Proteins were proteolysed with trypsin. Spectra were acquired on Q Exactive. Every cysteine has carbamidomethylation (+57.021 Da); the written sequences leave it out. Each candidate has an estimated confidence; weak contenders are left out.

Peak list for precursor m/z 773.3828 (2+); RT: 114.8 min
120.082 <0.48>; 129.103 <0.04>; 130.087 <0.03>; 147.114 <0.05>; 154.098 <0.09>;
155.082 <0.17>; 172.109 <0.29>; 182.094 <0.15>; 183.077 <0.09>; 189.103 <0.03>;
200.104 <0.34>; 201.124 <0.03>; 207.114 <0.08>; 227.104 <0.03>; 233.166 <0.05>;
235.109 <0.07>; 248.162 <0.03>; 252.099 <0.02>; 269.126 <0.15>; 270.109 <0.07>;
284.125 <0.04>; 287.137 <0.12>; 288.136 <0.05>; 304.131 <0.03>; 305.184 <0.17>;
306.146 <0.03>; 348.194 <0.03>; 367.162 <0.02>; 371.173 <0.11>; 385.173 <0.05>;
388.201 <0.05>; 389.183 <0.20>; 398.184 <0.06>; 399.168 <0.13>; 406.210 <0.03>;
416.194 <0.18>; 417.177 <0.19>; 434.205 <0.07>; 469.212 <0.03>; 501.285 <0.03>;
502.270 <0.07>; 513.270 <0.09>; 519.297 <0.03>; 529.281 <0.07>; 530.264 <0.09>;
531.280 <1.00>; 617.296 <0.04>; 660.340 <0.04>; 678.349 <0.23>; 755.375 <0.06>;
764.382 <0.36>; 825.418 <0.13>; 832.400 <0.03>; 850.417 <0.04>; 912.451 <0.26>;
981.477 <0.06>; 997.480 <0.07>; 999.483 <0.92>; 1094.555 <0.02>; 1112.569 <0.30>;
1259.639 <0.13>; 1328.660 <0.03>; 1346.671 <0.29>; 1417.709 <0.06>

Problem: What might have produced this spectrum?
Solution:
- QASFISSFFPEGTK (prob. 99%)

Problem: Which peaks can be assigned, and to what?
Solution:
147.114 y1+
248.162 y2+
305.184 y3+
531.280 y5+
678.349 y6+
825.418 y7+
912.451 y8+
999.483 y9+
1112.569 y10+
1259.639 y11+
1346.671 y12+
1417.709 y13+
200.104 b2+
287.137 b3+
434.205 b4+
129.103 y1-H2O+
130.087 y1-NH3+
513.270 y5-H2O+
660.340 y6-H2O+
981.477 y9-H2O+
1094.555 y10-H2O+
1328.660 y12-H2O+
182.094 b2-H2O+
183.077 b2-NH3+
269.126 b3-H2O+
270.109 b3-NH3+
416.194 b4-H2O+
417.177 b4-NH3+
529.281 b5-H2O+
530.264 b5-NH3+
617.296 b6-NH3+
850.417 b8-H2O+
997.480 b9-H2O+
172.109 a2+
406.210 a4+
764.382 parent-H2O++
201.124 int. IS
207.114 int. SF-CO
227.104 int. PE
235.109 int. SF
284.125 int. PEG
288.136 int. ASF-H2O
306.146 int. ASF
348.194 int. SFI
385.173 int. PEGT
469.212 int. SSFF
120.082 imm F